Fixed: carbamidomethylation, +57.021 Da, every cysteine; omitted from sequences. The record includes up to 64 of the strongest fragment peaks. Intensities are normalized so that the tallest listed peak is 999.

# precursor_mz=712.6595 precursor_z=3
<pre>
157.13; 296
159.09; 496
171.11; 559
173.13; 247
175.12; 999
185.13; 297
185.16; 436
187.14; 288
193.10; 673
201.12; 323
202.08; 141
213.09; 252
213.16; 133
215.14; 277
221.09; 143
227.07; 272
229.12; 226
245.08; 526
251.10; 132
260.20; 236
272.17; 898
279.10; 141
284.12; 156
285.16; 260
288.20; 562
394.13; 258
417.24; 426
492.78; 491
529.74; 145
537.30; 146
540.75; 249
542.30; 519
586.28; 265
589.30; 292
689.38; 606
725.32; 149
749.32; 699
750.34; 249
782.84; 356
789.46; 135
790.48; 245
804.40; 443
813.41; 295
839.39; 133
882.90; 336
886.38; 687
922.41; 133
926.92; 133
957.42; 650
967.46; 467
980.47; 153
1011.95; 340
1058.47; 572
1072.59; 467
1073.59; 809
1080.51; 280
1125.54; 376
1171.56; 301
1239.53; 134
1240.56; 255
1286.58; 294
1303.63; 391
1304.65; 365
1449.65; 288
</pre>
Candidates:
1. IGNSSLDYDLTAHCGDELR, 0.99
Modified residues: only the fixed ones | Formula: C88H138N26O34S | Precursor error: -1.1 ppm | Bond coverage: 17 of 18 | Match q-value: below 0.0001 | Protein match: Thioesterase family protein (SPO0786, Q5LVB6) | Residues: 82-100 | Neutral mass: 2134.957 Da | Stretches of unproven order: G15-D16
Ion assignments: y1 (175.12), y6 (749.32), y7 (886.38), y8 (957.42), y9 (1058.47), y2 (288.20), b2 (171.11), y3 (417.24), y13^2 (782.84), y18^2 (1011.95), y15^2 (882.90), y10 (1171.56), y11 (1286.58), y5 (589.30), y12 (1449.65), y10^2 (586.28), b3 (285.16), int DYD (394.13), y12^2 (725.32), y9^2 (529.74), y14^2 (839.39)

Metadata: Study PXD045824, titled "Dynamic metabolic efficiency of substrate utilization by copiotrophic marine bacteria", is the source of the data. Species listed for the study: Alteromonas macleodii and Ruegeria pomeroyi DSS-3. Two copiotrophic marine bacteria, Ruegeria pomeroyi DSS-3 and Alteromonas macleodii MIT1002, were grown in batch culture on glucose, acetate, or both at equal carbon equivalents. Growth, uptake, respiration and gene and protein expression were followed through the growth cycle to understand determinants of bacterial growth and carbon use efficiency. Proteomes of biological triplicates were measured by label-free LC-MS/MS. Recorded for this sample: strain: DSS-3; material: cells; medium: acetate. For digestion, trypsin was used. The peptides were measured on Orbitrap Fusion.